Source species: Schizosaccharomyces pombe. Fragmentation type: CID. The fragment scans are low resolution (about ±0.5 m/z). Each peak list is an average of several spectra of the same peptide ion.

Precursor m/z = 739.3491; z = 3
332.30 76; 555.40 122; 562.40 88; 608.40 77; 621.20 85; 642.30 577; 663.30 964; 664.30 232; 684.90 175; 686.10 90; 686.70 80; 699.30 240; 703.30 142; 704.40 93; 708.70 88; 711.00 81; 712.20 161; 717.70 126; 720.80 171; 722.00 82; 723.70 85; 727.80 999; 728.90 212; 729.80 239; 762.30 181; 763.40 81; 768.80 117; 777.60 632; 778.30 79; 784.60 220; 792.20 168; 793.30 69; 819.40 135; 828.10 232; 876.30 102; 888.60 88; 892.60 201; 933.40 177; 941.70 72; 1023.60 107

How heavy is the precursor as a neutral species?
That works out to 2215.025 Da: (m/z − 1.00728) × 3.

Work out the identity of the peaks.
727.80 (y12^2+ or b13^2+) | 663.30 (y5) | 777.60 (b14^2+) | 642.30 (y10^2+) | 699.30 (y11^2+) | 664.30 (y5 isotope) | 828.10 (y14^2+) | 784.60 (y13^2+) | 892.60 (y15^2+) | 762.30 (y6 or b7) | 933.40 (b9) | 819.40 (b8) | 1023.60 (y17^2+) | 876.30 (y7) | 332.30 (y5^2+) | 941.70 (y16^2+)

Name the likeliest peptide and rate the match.
1) AVYVESIGNPM[+15.9949]YNVPDFER (firm, 99%)

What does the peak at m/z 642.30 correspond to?
Identity of m/z 642.30: y10^2+ - the last 10 residues (PMYNVPDFER), charge 2+.